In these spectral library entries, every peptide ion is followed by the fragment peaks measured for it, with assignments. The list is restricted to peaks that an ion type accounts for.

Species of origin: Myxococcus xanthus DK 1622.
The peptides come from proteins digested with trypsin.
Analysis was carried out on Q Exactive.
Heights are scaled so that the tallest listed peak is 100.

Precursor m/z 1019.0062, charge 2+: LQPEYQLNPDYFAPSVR
175.119	19	y1
199.108	12	PE-CO internal
225.123	5	b2-NH3
227.103	44	PE internal
242.150	38	b2
292.129	13	YQ internal
339.203	11	b3
390.167	27	PEY internal
458.272	35	y4
518.224	30	QPEY internal
529.307	13	y5
603.313	10	a5
631.305	19	b5
676.375	5	y6
745.354	16	PEYQLN internal
839.439	26	y7
898.437	14	y15^2
953.457	5	y16-H2O^2
954.474	6	y8
1051.519	100	y9
1148.538	12	y10-NH3
1165.561	49	y10
1278.643	31	y11
1406.714	20	y12
1569.775	19	y13
1795.863	41	y15
Chance of being right: 0.99

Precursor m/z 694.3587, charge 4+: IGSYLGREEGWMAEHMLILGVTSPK
201.087	10	AE internal
201.123	10	VT internal
226.155	14	y2-H2O
240.133	9	b3-H2O
244.166	82	y2
258.145	19	b3
269.107	11	HM internal
331.198	29	y3
432.247	17	y4
588.336	67	y6
598.351	31	y11^2
698.387	12	y13^2
701.421	49	y7
747.712	12	y20^3
763.908	9	y14^2
785.406	15	y21^3
785.739	26	y21^3+i
814.506	40	y8
887.778	100	y24^3
924.412	29	b16^2
927.589	66	y9
980.956	29	b17^2
1058.627	54	y10
Chance of being right: 0.99